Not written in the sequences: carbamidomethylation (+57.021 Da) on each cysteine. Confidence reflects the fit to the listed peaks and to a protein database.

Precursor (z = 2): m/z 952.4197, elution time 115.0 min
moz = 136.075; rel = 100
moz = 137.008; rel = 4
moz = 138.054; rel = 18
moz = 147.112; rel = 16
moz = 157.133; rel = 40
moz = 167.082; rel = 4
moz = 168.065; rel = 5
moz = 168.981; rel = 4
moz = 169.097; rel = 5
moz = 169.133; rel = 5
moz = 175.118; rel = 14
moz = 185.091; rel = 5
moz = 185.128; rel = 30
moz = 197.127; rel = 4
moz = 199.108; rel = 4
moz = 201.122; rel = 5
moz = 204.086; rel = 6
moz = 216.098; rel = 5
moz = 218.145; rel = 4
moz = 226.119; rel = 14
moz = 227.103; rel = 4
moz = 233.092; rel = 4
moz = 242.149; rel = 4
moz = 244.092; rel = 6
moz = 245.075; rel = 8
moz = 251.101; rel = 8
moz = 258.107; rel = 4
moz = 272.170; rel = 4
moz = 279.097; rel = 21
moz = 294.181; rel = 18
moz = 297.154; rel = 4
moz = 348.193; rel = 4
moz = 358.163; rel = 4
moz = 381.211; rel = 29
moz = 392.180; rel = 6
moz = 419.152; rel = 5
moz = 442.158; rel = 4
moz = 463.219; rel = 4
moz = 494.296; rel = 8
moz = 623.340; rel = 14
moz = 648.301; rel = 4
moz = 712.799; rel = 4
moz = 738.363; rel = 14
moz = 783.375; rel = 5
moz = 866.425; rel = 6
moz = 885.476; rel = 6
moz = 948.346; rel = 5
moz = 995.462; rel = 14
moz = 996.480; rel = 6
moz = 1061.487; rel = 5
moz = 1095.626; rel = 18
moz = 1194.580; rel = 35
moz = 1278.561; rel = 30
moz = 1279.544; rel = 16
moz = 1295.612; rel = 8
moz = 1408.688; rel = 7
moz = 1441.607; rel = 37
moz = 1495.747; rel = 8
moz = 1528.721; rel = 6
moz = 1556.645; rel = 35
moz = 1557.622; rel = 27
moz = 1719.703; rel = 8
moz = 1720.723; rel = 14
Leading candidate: ALYDYDGQ[-17.0265]EQDELSFK
Confidence: 70%
Observed mass: 1902.825 Da
Labelled peaks: 136.08: imm Y; 147.11: y1; 157.13: a2; 185.13: b2; 201.12: internal LS; 216.10: internal QD-28; 244.09: internal QD; 245.08: internal DE; 251.10: internal YD-28; 258.11: internal EQ; 279.10: internal YD; 294.18: y2; 348.19: b3; 358.16: internal DEL; 381.21: y3; 392.18: internal LYD; 442.16: internal YDY; 463.22: b4; 494.30: y4; 623.34: y5; 712.80: y12-17(2+); 738.36: y6; 866.43: y7; 995.46: y8; 1278.56: y11; 1441.61: y12; 1556.65: y13; 1719.70: y14

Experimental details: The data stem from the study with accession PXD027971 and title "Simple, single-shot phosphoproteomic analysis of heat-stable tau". The study covers Macaca mulatta and Rattus norvegicus. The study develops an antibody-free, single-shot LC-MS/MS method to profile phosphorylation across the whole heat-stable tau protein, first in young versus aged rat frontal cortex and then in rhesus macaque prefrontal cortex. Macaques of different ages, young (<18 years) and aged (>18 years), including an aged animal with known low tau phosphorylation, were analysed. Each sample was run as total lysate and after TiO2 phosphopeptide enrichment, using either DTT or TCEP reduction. Recorded for this sample: material: dorsolateral prefrontal cortex; time: 15.5 years of age; age group: young; extract: heat-stable fraction, total lysate (unenriched). enzyme=trypsin. MS instrument: Q Exactive.